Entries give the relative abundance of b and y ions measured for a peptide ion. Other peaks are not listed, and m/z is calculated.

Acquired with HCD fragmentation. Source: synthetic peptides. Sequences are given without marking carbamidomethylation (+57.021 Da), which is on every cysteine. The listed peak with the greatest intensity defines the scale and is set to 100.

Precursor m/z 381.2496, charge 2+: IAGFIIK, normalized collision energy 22
147.113 3 = y1
185.128 22 = b2
242.150 1 = b3
260.197 6 = y2
324.708 1 = y6(2+)
373.281 2 = y3
389.218 6 = b4
502.302 4 = b5
520.349 2 = y4
577.371 73 = y5
615.386 1 = b6
648.408 100 = y6

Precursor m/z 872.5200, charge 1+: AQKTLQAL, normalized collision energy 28
200.103 34 = b2
328.198 29 = b3
331.198 10 = y3
429.246 37 = b4
542.330 100 = b5
670.388 72 = b6
673.424 37 = y6
741.425 69 = b7

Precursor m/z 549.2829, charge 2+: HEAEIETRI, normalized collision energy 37
132.102 1 = y1
267.109 72 = b2
288.203 3 = y2
338.146 7 = b3
389.251 39 = y3
467.188 11 = b4
483.736 4 = b8(2+)
518.293 19 = y4
580.273 5 = b5
631.377 25 = y5
709.315 6 = b6
760.420 19 = y6
831.457 100 = y7
960.500 75 = y8

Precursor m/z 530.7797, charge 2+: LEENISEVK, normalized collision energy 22
147.113 11 = y1
243.134 93 = b2
246.181 12 = y2
372.177 11 = b3
375.224 5 = y3
409.716 3 = y7(2+)
462.256 29 = y4
474.238 7 = y8(2+)
486.219 6 = b4
575.340 8 = y5
599.304 9 = b5
686.336 2 = b6
689.383 20 = y6
815.378 3 = b7
818.425 100 = y7
914.447 4 = b8
947.468 22 = y8

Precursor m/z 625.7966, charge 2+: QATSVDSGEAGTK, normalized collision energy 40
147.113 29 = y1
200.103 30 = b2
248.160 16 = y2
301.151 8 = b3
305.182 37 = y3
376.219 65 = y4
505.262 9 = y5
562.283 27 = y6
649.315 60 = y7
746.332 13 = b8
764.342 100 = y8
863.411 28 = y9
950.443 35 = y10
1051.490 34 = y11
1122.527 7 = y12

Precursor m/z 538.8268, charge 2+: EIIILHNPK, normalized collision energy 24
147.113 3 = y1
243.134 75 = b2
244.166 16 = y2
304.679 3 = y5(2+)
356.218 48 = b3
358.208 33 = y3
361.221 18 = y6(2+)
417.248 1 = b7(2+)
417.763 100 = y7(2+)
469.302 22 = b4
474.305 14 = y8(2+)
495.267 59 = y4
582.386 7 = b5
608.352 94 = y5
719.445 8 = b6
721.436 90 = y6
833.488 7 = b7
834.520 78 = y7
930.541 1 = b8